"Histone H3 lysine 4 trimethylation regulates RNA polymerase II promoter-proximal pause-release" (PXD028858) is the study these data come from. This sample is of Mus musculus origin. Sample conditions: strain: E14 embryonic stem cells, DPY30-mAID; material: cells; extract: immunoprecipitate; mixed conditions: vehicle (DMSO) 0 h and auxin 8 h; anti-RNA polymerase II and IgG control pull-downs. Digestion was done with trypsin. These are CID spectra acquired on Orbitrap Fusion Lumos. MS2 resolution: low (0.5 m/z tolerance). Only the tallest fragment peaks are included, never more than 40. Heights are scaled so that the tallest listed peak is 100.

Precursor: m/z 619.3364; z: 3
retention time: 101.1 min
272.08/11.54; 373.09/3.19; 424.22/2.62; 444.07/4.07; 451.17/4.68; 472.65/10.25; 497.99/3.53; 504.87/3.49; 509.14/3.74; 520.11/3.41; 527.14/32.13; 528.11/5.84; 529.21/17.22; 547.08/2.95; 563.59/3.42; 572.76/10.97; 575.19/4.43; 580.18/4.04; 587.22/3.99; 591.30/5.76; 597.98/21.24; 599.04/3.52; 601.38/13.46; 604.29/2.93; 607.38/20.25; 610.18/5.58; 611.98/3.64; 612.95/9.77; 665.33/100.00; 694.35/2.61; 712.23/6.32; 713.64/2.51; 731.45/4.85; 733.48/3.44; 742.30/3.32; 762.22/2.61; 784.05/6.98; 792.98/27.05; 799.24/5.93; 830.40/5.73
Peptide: (tmtpro)-NSPGAVGGLSNAPGTPR, near certain
Modifications: a TMTpro tag on the N-terminus | Chemical formula: C72[13C]7H131N23[15N]2O26 | Monoisotopic mass: 1854.9873 Da | Intensity explained: 64% | Backbone bonds with an ion: 7 of 16 | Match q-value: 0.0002 | Protein's organism: Mus musculus | Observed mass: 1854.987 Da | Stretches of unproven order: N1-V6, N11-A12, P13-G14, P16-R17
Peak annotations: 272.08 -> y2, 373.09 -> y3, 472.65 -> b8++, 509.14 -> y5-H2O, 527.14 -> y5, 528.11 -> y5 isotope, 529.21 -> b9++, 572.76 -> b10++, 575.19 -> a3, 580.18 -> y6-H2O, 665.33 -> b12++, 712.23 -> y7, 742.30 -> b14++, 792.98 -> b15++, 799.24 -> y8, 830.40 -> b6